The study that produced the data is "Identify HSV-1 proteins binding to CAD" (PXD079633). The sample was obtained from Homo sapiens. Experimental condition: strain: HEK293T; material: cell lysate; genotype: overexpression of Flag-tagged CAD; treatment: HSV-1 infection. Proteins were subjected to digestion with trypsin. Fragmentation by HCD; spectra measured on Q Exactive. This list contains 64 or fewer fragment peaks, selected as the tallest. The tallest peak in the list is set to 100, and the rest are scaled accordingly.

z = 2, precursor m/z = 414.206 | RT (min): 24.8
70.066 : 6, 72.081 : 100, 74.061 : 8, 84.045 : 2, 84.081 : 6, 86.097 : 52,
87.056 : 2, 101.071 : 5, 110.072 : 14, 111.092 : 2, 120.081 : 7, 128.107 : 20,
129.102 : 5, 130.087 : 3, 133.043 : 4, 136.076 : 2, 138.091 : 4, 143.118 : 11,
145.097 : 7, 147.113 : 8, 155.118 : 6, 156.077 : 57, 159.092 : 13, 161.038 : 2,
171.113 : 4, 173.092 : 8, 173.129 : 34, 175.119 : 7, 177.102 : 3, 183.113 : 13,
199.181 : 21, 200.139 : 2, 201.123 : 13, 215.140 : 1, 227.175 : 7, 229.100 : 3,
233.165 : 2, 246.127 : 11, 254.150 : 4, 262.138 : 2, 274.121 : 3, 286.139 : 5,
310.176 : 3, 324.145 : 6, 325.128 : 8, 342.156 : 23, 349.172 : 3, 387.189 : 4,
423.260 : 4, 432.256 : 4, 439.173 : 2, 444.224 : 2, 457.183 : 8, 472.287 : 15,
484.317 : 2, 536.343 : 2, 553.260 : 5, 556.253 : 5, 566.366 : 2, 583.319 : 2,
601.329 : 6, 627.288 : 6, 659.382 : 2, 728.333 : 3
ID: VTAVDWH
Probability correct: 0.99
Molecular formula: C38H54N10O11
Explained intensity: 58%
Bond coverage: 6 of 6
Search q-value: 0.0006
Measured neutral mass: 826.397 Da
Specificity: one end was not made by the enzyme
Residues whose order the peaks leave open: none
Annotated peaks:
y1+	156.077
y2+	342.156
y3+	457.183
y4+	556.253
y5+	627.288
y6+	728.333
b2+	201.123
y2-H2O+	324.145
y3-H2O+	439.173
b2-H2O+	183.113
b3-H2O+	254.150
a2+	173.129
internal-AV-CO	143.118
internal-TA-CO	145.097
internal-AV	171.113
internal-TA	173.092
internal-AVD	286.139
internal-TAVD	387.189
V immonium	72.081
T immonium	74.061
H immonium	110.072
W immonium	159.092